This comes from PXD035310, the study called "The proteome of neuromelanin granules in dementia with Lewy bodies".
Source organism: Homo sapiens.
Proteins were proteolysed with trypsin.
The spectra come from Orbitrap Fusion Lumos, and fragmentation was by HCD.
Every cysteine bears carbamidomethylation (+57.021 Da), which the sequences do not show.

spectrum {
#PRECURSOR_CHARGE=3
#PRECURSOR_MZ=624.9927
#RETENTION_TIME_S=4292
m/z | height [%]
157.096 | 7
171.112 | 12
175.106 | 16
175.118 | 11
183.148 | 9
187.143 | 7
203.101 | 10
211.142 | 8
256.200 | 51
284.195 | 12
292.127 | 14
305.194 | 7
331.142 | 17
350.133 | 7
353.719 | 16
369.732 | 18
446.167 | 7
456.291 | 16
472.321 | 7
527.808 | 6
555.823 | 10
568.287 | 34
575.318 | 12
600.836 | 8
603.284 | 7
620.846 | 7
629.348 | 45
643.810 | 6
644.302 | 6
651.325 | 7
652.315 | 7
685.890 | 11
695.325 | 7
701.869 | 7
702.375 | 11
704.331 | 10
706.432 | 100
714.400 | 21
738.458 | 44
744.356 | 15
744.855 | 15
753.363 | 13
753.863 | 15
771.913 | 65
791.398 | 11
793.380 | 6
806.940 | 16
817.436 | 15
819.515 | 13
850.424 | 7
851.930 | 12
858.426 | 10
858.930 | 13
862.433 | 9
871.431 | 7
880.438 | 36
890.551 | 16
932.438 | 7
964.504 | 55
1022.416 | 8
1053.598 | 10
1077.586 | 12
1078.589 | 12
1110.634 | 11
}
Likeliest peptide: LGCN[Deamidated]GLGFSDLPGKPLAR (prob. 99%)
Theoretical neutral mass: 1871.9564 Da | Precursor mass error: -0.1 ppm | Share of listed intensity explained: 39% | Protein match: cGMP-dependent 3',5'-cyclic phosphodiesterase (PDE2A, O00408) | Protein's organism: Homo sapiens | Order not fixed by the main ion series: S9-D10, P12-K14, P15-A17
Labelled peaks:
175.118,y1+
456.291,y4+
738.458,y7+
369.732,y7++
1053.598,y10+
600.836,y11++
629.348,y12++
685.890,y13++
714.400,y14++
771.913,y15++
851.930,y16++
568.287,y16+++
880.438,y17++
171.112,b2+
331.142,b3+
446.167,b4+
1022.416,b10+
871.431,y17-H2O++
292.127,internal GFS
350.133,internal FSD